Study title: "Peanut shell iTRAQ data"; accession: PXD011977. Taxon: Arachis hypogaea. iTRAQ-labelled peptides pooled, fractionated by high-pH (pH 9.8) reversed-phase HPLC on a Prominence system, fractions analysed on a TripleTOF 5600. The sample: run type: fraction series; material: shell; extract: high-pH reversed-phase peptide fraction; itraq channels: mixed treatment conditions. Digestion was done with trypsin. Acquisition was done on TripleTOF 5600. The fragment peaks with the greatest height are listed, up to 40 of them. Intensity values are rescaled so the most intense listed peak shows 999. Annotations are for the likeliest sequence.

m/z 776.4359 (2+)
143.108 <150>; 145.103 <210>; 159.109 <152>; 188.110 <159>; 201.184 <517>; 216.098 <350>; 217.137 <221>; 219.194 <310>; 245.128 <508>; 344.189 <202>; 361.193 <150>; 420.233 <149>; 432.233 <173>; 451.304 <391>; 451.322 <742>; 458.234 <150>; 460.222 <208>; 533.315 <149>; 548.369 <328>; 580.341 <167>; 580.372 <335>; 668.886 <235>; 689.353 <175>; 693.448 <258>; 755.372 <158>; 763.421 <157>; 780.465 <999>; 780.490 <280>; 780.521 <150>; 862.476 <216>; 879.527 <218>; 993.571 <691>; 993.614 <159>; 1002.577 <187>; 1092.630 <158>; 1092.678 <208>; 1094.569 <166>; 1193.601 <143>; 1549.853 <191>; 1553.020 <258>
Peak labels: 780.47 [y4], 451.32 [y1], 993.57 [y6], 216.10 [b2], 580.37 [y2], 693.45 [y3], 668.89 [y9 2+], 460.22 [b4], 1092.68 [y7], 755.37 [b7-NH3]
Peptide candidates:
1) TNPFVNVSLEK(+304.21)	very high, 99%
Monoisotopic mass: 1550.8611 Da; Precursor error: -2.5 ppm; Bonds covered: 7 of 10; Observed mass: 1550.857 Da; Stretches of unproven order: T1-N2, P3-F4, N6-V7